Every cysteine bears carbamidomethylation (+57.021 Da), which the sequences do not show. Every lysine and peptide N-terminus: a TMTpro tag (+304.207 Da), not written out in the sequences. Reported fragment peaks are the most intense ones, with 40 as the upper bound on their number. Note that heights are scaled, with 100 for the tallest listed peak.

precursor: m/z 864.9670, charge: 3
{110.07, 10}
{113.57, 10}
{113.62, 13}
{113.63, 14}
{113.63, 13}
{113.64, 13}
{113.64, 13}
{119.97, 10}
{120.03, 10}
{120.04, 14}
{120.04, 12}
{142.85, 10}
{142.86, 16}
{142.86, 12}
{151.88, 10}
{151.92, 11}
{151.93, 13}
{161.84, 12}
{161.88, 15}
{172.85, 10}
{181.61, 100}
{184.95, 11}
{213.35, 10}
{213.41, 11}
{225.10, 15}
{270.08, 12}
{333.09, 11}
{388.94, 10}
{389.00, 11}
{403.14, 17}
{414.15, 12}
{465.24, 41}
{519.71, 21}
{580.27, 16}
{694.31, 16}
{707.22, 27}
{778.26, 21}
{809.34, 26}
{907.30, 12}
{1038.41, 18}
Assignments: y3 at 403.14 | y6 at 707.22 | y7 at 778.26 | y8 at 907.30 | b1 at 465.24 | b2 at 580.27 | b3 at 694.31 | b4 at 809.34 | b6 at 1038.41 | int. DCG at 333.09 | imm. H at 110.07
Possible peptides:
1. CDNDNDCGDNSDEAGCSHSC (0.90)
PTMs: only the fixed ones; Formula: C87[13C]7H142N30[15N]2O46S4; Calculated mass: 2591.8814 Da; Share of listed intensity explained: 33%; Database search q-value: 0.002; Source protein: Prolow-density lipoprotein receptor-related protein 1 (LRP1, Q07954); Precursor neutral mass: 2591.879 Da; Order not fixed by the main ion series: N5-D6, C7-D12, G15-S17, H18-C20

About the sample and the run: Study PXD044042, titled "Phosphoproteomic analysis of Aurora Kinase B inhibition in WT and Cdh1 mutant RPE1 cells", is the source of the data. The sample material stems from Homo sapiens. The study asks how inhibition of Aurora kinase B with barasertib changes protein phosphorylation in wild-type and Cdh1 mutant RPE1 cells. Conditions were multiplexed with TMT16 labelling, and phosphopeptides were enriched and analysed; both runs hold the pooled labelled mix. Experimental condition: strain: RPE1; material: cells; tmt mix: wild type and Cdh1 mutant, barasertib and untreated. Cleavage enzyme: trypsin. How were the spectra acquired? On Orbitrap Eclipse, using HCD.